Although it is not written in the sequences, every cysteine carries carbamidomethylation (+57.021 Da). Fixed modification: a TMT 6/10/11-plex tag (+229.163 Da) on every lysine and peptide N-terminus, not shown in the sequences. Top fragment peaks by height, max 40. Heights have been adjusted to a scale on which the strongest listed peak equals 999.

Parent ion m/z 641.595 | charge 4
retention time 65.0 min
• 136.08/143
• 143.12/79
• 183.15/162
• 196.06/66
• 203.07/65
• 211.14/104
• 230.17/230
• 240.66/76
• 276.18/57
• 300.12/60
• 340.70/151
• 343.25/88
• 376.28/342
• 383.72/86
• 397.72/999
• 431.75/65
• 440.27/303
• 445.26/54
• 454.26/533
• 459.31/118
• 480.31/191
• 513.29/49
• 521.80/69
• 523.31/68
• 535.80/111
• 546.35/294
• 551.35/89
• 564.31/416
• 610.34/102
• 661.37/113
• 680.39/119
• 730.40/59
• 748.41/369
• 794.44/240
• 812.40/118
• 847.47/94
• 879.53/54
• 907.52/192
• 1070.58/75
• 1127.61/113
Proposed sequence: IHAENLYGISDPLVSDSM(+15.99)K (confidence 0.99)
Calculated monoisotopic mass: 2562.3405 Da
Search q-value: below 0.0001
Protein's organism: Mus musculus
Measured neutral mass: 2562.351 Da
Order not shown by the fragments: I9-V14, S15-D16
What each peak is: [(136.08, "imm Y"), (183.15, "PL-CO internal"), (203.07, "SD internal"), (211.14, "PL internal"), (230.17, "tag ion"), (240.66, "b2++"), (276.18, "b3++"), (300.12, "SDP internal"), (340.70, "b4++"), (343.25, "b1+"), (376.28, "y1+"), (397.72, "b5++"), (445.26, "b6-H2O++"), (454.26, "b6++"), (459.31, "y2-CH4SO+"), (480.31, "b2+"), (523.31, "y2+"), (535.80, "b7++"), (546.35, "y3-CH4SO+"), (551.35, "b3+"), (564.31, "b8++"), (610.34, "y3+"), (661.37, "y4-CH4SO+"), (680.39, "b4+"), (748.41, "y5-CH4SO+"), (794.44, "b5+"), (812.40, "y5+"), (847.47, "y6-CH4SO+"), (879.53, "a6+"), (907.52, "b6+"), (1070.58, "b7+"), (1127.61, "b8+")]

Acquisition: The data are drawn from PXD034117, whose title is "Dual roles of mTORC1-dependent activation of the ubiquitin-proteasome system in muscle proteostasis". The material is from Mus musculus. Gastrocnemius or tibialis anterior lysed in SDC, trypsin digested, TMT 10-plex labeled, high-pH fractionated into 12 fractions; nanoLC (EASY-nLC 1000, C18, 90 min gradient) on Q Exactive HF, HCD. The sample: material: skeletal muscle. Protease for the digest: trypsin. MS/MS acquired on Q Exactive HF.